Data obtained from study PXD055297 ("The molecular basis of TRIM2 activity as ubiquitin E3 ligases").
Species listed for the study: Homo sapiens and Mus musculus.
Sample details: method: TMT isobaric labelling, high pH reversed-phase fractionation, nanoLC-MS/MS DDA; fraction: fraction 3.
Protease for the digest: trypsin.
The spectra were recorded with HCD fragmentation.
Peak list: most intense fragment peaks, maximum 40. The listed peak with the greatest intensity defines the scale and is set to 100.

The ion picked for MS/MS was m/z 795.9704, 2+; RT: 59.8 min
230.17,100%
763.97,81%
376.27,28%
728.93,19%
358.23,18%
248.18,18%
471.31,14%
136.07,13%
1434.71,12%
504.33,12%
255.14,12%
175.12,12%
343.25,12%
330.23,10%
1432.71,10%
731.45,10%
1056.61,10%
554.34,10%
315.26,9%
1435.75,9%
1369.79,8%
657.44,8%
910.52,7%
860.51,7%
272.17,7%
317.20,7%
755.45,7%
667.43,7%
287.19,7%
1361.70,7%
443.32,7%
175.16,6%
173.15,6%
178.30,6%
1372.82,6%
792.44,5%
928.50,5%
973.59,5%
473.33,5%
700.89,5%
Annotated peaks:
m/z 376.27: y1 +K[TMT6plex]
m/z 504.33: y2 +Q
m/z 731.45: y4 +NL
m/z 860.51: y5 +E
m/z 973.59: y6 +L
m/z 287.19: b1 +[TMT6plex]-G
m/z 358.23: b2 +A
m/z 471.31: b3 +L
m/z 667.43: b5-CH4SO
m/z 910.52: b7-CH4SO
m/z 330.23: a2
m/z 443.32: a3
m/z 763.97: precursor-CH4SO^2
m/z 230.17: whole tag
Candidate sequences:
#1 [TMT6plex]-GALM[Oxidation]LENLQK[TMT6plex] (confident, 99%)
Modified residues: a TMT 6/10/11-plex tag on the N-terminus, oxidation on M4 and a TMT 6/10/11-plex tag on K10
Formula: C64[13C]8H125N15[15N]2O20S
Calculated monoisotopic mass: 1589.9217 Da
Share of listed intensity explained: 57%
Cleavages seen: 8 of 9
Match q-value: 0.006